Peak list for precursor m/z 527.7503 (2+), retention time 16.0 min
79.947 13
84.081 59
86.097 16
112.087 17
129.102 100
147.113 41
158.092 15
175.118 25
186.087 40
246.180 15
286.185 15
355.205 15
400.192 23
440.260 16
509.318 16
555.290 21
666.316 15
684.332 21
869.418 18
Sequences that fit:
1. ANGQEN[Deamidated]GHVK - 99%
Elemental formula: C42H67N15O17
Calculated mass: 1053.4839 Da
Precursor mass error: +2.0 ppm
Explained intensity: 72%
Bonds covered: 6 of 9
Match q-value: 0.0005
Identified fragments:
79.947 13 ?
84.081 59 Imm-K-NH3
86.097 16 ?
112.087 17 ?
129.102 100 y1-H2O+
147.113 41 y1+
158.092 15 a2+
175.118 25 ?
186.087 40 b2+
246.180 15 y2+
286.185 15 ?
355.205 15 ?
400.192 23 ?
440.260 16 y4+
509.318 16 ?
555.290 21 y5+
666.316 15 y6-H2O+
684.332 21 y6+
869.418 18 y8+

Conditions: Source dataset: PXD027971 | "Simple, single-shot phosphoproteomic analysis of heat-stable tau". Species listed for the study: Macaca mulatta and Rattus norvegicus. Conditions of this sample: material: dorsolateral prefrontal cortex; time: 25.3 years of age; age group: aged; extract: heat-stable fraction, total lysate (unenriched). Enzyme: trypsin. Instrument: Q Exactive.